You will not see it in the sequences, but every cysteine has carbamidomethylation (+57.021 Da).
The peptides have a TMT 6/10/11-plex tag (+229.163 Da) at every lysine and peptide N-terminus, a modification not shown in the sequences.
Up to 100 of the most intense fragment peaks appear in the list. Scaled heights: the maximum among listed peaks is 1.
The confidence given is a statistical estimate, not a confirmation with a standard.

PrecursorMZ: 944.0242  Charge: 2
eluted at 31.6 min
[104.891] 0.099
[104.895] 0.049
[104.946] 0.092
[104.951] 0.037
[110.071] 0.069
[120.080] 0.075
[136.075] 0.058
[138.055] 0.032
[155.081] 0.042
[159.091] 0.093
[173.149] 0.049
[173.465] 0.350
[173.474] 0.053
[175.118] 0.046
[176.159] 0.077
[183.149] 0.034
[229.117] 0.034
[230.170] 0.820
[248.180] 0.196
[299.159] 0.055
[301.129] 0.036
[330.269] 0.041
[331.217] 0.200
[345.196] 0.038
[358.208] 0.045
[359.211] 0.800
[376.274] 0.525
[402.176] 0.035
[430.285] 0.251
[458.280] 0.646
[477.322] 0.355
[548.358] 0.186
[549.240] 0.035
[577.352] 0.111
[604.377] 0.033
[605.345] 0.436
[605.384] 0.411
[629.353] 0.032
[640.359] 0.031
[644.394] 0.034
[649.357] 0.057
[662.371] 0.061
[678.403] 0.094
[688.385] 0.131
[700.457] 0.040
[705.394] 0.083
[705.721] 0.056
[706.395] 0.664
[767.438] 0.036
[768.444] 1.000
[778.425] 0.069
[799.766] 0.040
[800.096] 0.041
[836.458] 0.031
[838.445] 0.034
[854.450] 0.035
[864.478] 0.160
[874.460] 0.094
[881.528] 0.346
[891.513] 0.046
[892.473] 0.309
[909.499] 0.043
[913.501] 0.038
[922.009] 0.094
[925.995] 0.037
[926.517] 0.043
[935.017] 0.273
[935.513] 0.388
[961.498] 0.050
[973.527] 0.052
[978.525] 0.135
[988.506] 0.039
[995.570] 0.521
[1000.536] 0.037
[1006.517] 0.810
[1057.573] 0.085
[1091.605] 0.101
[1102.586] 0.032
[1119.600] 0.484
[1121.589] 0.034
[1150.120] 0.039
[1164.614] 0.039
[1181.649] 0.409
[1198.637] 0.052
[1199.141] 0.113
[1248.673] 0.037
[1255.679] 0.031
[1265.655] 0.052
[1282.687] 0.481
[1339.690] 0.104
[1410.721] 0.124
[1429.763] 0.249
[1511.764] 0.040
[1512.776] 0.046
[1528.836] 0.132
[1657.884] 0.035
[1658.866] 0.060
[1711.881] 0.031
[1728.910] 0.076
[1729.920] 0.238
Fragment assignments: 120.080 imm F, 136.075 imm Y, 159.091 imm W, 230.170 cleaved tag, 301.129 internal WN, 331.217 a1, 359.211 b1, 376.274 y1, 402.176 internal TWN, 430.285 a2, 458.280 b2, 477.322 y2, 548.358 y3, 549.240 internal FTWN, 577.352 a3, 605.345 b3, 605.384 y4, 678.403 a4, 688.385 b4-H2O, 706.395 b4, 768.444 y5, 864.478 a5, 874.460 b5-H2O, 881.528 y6, 892.473 b5, 935.017 precursor-H2O^2, 935.513 precursor-NH3^2, 978.525 a6, 988.506 b6-H2O, 995.570 y7, 1006.517 b6, 1091.605 a7, 1119.600 b7, 1164.614 y8-NH3, 1181.649 y8, 1339.690 b9, 1410.721 b10, 1429.763 y10, 1511.764 b11, 1512.776 b11 M+1, 1528.836 y11
Call: EVFTWNIYGATK (prob. 0.99)
Modifications: only the fixed ones | Molecular formula: C84[13C]8H137N17[15N]2O23 | Calculated mass: 1886.0344 Da | Error: -0.3 ppm | Explained intensity: 75% | Bonds covered: 11 of 11 | From protein: Phosphatidylinositol transfer protein SFH5 (CTHT_0000520, G0RXV4) | Location: 194-205 | Organism: Chaetomium thermophilum | Precursor neutral mass: 1886.034 Da | Stretches of unproven order: none

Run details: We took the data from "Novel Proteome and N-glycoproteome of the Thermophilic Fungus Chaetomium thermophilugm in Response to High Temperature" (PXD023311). Sample origin: Thermochaetoides thermophila. Sample conditions: strain: CGMCC 3.17990; material: mycelium; medium: CCM medium; time: 3 days growth; temperature: 30, 50 and 55 °C mixed in one TMT set; fraction: 18. The protease used was trypsin. Instrument used: Q Exactive Plus. Fragmentation used: HCD.